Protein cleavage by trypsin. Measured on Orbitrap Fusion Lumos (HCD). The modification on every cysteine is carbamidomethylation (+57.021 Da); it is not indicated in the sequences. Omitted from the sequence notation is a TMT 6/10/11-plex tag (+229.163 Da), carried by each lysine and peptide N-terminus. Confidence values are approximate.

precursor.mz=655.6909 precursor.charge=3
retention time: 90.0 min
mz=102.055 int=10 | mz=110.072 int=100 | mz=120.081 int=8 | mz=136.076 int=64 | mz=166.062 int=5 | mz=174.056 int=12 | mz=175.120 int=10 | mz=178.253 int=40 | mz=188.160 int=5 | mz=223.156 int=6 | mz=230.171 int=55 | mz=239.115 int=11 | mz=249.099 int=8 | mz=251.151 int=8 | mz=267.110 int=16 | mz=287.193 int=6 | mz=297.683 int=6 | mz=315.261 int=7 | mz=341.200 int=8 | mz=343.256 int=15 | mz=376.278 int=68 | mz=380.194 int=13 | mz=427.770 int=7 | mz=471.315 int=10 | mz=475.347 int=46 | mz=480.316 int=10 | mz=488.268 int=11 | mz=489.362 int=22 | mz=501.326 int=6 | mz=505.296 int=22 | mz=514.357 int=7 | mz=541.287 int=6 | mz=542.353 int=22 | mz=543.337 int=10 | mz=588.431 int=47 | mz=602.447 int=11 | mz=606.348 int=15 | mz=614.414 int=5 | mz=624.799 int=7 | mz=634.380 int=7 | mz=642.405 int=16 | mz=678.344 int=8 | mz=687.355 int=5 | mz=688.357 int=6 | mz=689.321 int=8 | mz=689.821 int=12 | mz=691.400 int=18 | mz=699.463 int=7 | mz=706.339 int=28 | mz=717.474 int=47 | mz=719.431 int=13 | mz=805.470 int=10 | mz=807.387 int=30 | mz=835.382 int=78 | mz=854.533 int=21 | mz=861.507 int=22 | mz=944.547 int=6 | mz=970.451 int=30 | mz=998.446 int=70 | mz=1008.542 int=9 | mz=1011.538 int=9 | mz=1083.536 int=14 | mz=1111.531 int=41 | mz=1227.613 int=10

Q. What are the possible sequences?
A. SGNW(diox)EYLHELVK (prob. 90%)

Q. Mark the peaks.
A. 102.055 is E immonium | 110.072 is H immonium | 136.076 is Y immonium | 223.156 is int LH-CO | 230.171 is cleaved tag | 239.115 is int HE-CO | 249.099 is int HE-H2O | 251.151 is int LH | 267.110 is int HE | 376.278 is y1 | 380.194 is int LHE | 427.770 is y5^2 | 475.347 is y2 | 488.268 is b3 | 588.431 is y3 | 624.799 is b8^2 | 678.344 is a4 | 689.321 is b9^2 | 689.821 is b9^2+i | 699.463 is y4-H2O | 706.339 is b4 | 717.474 is y4 | 807.387 is a5 | 835.382 is b5 | 854.533 is y5 | 970.451 is a6 | 998.446 is b6 | 1083.536 is a7 | 1111.531 is b7

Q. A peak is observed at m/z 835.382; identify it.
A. m/z 835.382 is identified as b5, representing the first 5 residues (SGNWE), charge 1+.

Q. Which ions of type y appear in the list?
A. y1, y2, y3, y4 and y5.

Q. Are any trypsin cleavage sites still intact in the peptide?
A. No missed cleavages.

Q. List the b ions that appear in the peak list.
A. b3, b4, b5, b6, b7, b8 and b9.